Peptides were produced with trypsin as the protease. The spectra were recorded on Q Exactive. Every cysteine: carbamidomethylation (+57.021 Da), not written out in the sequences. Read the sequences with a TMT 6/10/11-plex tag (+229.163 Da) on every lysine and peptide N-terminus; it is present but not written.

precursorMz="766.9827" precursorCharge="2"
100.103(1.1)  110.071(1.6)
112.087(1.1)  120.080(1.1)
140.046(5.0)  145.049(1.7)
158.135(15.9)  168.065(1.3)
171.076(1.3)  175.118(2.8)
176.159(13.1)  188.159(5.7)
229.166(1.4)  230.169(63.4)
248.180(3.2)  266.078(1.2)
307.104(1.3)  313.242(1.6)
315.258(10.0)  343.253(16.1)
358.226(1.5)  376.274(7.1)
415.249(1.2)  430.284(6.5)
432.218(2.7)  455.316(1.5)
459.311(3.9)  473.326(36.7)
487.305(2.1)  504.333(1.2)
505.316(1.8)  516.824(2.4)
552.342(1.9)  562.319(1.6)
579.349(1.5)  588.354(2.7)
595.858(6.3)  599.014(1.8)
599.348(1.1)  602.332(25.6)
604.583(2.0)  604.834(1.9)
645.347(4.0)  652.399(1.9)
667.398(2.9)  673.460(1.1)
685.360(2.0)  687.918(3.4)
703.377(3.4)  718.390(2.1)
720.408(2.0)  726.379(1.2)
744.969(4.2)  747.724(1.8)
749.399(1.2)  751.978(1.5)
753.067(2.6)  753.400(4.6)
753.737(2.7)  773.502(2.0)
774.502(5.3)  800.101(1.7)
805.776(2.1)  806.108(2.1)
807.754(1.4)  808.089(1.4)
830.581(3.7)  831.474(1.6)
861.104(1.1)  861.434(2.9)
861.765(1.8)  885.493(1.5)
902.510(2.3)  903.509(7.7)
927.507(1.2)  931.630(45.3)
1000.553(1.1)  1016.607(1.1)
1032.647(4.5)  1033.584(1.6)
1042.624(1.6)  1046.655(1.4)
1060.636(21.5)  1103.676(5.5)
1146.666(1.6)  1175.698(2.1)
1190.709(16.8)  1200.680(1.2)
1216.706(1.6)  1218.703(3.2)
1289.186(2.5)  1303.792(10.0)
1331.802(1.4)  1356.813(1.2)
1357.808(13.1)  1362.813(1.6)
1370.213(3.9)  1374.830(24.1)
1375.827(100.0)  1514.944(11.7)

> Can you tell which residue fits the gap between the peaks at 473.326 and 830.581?
The separation is 357.255, consistent with lysine (K) with a TMT 6/10/11-plex tag at residue mass 357.258.

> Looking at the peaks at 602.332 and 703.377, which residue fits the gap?
The peaks are 101.045 apart, matching threonine (T) with residue mass 101.048.

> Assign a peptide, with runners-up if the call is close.
- LSGDTKPK (99%)

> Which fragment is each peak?
230.169: intact tag, 315.258: a1, 343.253: b1, 376.274: y1, 430.284: b2, 455.316: y2-H2O, 459.311: a3, 473.326: y2, 487.305: b3, 552.342: y6 2+, 579.349: b7 2+, 595.858: y7 2+, 602.332: b4, 703.377: b5, 830.581: y3, 931.630: y4, 1032.647: a6, 1042.624: b6-H2O, 1046.655: y5, 1060.636: b6, 1103.676: y6, 1190.709: y7

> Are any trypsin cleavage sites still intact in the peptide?
Zero missed sites.

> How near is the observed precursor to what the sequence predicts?
With a calculated m/z of 766.9844, the error comes to -2.2 ppm.